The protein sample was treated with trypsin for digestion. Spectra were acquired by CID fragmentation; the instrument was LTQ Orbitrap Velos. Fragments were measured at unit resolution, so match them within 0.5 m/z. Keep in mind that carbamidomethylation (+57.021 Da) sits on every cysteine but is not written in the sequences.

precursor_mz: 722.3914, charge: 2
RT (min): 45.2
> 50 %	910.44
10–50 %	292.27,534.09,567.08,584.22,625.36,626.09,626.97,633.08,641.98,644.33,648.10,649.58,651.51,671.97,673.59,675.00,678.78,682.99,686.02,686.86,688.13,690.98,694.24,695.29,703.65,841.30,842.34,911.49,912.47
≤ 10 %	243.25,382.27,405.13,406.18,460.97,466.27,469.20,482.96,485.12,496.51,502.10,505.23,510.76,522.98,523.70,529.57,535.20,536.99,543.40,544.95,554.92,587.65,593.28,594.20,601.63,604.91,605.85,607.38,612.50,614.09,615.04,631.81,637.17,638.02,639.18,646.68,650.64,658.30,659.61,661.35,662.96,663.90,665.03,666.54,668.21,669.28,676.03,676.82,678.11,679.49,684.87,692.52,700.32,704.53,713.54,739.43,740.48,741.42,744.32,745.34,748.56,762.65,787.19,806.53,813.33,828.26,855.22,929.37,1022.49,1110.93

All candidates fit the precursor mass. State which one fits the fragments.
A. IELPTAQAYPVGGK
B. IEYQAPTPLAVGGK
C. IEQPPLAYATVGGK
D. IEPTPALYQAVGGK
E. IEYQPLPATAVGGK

E. Matching b and y ions: 6 for A, 6 for B, 7 for C, 3 for D and 10 for E.

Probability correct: 98%
Peaks accounted for: 910.44 y10 | 911.49 y10 13C | 841.30 b7 | 534.09 b4 | 700.32 y8 | 406.18 b3 | 614.09 b5-NH3 | 744.32 b6